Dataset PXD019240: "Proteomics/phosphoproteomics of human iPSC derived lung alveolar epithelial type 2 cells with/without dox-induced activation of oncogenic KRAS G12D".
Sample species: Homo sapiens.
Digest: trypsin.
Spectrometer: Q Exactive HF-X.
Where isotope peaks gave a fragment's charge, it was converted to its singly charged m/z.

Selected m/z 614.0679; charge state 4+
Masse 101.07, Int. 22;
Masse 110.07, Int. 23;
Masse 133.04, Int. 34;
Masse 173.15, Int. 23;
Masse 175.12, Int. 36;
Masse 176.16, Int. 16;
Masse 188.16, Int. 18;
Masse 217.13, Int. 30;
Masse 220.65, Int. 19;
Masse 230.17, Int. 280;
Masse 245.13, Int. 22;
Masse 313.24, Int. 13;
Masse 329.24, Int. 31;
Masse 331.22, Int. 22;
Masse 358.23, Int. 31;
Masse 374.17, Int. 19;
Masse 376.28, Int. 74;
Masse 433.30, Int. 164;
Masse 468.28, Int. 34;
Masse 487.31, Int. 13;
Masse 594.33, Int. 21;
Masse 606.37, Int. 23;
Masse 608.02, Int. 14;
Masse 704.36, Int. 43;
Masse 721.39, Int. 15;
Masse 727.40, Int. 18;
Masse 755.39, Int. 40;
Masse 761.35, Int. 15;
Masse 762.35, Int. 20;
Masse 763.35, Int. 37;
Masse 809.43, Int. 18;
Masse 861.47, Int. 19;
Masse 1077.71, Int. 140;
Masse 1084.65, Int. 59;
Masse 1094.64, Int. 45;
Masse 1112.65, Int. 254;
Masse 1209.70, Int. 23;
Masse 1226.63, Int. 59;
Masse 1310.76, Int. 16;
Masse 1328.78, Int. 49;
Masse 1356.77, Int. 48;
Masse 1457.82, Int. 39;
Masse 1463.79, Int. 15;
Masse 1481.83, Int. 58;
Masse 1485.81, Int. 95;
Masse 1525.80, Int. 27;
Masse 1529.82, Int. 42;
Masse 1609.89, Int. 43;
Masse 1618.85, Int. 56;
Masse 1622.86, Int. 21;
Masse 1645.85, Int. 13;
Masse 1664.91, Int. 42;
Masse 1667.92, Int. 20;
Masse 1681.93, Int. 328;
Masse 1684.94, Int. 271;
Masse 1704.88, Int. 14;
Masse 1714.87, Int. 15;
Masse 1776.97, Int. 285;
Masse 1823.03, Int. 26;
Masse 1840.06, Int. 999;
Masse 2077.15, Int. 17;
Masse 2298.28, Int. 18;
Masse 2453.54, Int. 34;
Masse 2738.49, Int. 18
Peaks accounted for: 376.28 = y1, 433.30 = y2, 721.39 = y4, 331.22 = b1, 468.28 = b2, 755.39 = b5, 1112.65 = b6, 1209.70 = b7, 1356.77 = b8, 1485.81 = b9, 1645.85 = b10, 704.36 = y4-NH3, 1094.64 = b6-H2O, 1714.87 = b11-H2O, 727.40 = a5, 1084.65 = a6, 1328.78 = a8, 1457.82 = a9, 374.17 = internal PFE, 101.07 = imm(Q), 110.07 = imm(H), 133.04 = imm(C(cam)), 230.17 = cleaved tag
Hits:
1. [TMT6plex]-THTGEK[TMT6plex]PFEC[Carbamidomethyl]SQC[Carbamidomethyl]GK[TMT6plex]	0.99
Modifications: a TMT 6/10/11-plex tag on the N-terminus, a TMT 6/10/11-plex tag on K6, carbamidomethylation on C10, carbamidomethylation on C13 and a TMT 6/10/11-plex tag on K15
Calculated monoisotopic mass: 2452.2448 Da
Error: -0.9 ppm
Backbone bonds with an ion: 11 of 14
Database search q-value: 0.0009
Order not shown by the fragments: T3-E5, Q12-C13